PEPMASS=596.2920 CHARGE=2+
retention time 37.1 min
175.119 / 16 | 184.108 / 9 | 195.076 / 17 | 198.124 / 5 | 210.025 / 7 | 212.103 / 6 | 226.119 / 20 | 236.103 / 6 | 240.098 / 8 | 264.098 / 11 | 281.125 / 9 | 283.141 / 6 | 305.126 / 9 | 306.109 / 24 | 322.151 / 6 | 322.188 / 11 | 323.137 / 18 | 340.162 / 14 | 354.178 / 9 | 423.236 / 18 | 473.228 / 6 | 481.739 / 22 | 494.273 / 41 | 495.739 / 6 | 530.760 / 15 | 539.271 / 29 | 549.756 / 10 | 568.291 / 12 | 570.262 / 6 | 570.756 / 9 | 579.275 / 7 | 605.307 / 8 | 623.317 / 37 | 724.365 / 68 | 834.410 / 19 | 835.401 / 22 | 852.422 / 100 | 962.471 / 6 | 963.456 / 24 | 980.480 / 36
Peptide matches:
#1 NPQQTEATFR [0.99]
PTMs: none
Error: +1.2 ppm
Organism: Mycobacterium tuberculosis
Measured neutral mass: 1190.569 Da
Stretches of unproven order: none
Ion assignments: 175.119 [y1], 184.108 [a2], 195.076 [b2-NH3], 198.124 [internal-PQ-CO], 212.103 [b2], 226.119 [internal-PQ], 322.151 [b3-H2O], 322.188 [y2], 323.137 [b3-NH3], 340.162 [b3], 354.178 [internal-PQQ], 423.236 [y3], 481.739 [y8-H2O++], 494.273 [y4], 530.760 [y9-NH3++], 539.271 [y9++], 605.307 [y5-H2O], 623.317 [y5], 724.365 [y6], 834.410 [y7-H2O], 835.401 [y7-NH3], 852.422 [y7], 962.471 [y8-H2O], 963.456 [y8-NH3], 980.480 [y8]

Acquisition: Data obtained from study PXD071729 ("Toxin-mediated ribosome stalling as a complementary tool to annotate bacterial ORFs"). The biological source of the sample is Mycobacterium tuberculosis H37Rv. The study uses induction of the ribosome-stalling toxin VapC4 in Mycobacterium tuberculosis to find newly synthesized proteins and help annotate open reading frames. A vapC4 expression plasmid was induced (or not) with anhydrotetracycline in a parental strain and a vapBC4 deletion strain, and nascent proteins were labelled and enriched. The proteins underwent trypsin digestion. Source instrument: Orbitrap Eclipse.